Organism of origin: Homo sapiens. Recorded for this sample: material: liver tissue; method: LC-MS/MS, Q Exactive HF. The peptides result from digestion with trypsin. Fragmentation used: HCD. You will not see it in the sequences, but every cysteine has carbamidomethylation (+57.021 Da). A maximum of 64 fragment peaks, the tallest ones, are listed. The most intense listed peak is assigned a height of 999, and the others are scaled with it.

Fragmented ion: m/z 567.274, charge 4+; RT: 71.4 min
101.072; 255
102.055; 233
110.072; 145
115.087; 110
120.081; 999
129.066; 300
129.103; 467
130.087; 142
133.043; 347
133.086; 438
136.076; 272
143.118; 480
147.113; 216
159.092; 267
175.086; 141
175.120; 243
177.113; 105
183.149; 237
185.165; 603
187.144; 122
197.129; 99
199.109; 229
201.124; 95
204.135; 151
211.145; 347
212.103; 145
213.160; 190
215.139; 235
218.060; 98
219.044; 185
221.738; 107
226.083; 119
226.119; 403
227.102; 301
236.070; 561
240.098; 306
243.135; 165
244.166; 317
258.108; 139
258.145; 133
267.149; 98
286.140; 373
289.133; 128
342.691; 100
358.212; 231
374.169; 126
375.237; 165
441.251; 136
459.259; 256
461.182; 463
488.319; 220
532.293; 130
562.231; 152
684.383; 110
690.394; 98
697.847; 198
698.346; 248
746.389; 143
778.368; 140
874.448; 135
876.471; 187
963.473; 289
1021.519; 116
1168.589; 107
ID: DGLLEN(deam)QTPEFFQDVCKPK, 50%; alternatively DGLLENQ(deam)TPEFFQDVCKPK, 40%
Organism: Homo sapiens | Neutral mass: 2265.067 Da
Ion assignments under the best match: 101.072 [immonium Q], 102.055 [immonium E], 120.081 [immonium F], 129.103 [y1-H2O], 130.087 [y1-NH3], 133.043 [immonium C(cam)], 147.113 [y1], 244.166 [y2], 258.145 [a3], 286.140 [b3], 374.169 [internal PEF], 532.293 [y4], 697.847 [y11++], 698.346 [y11++ 13C], 746.389 [y6], 874.448 [y7], 1021.519 [y8], 1168.589 [y9]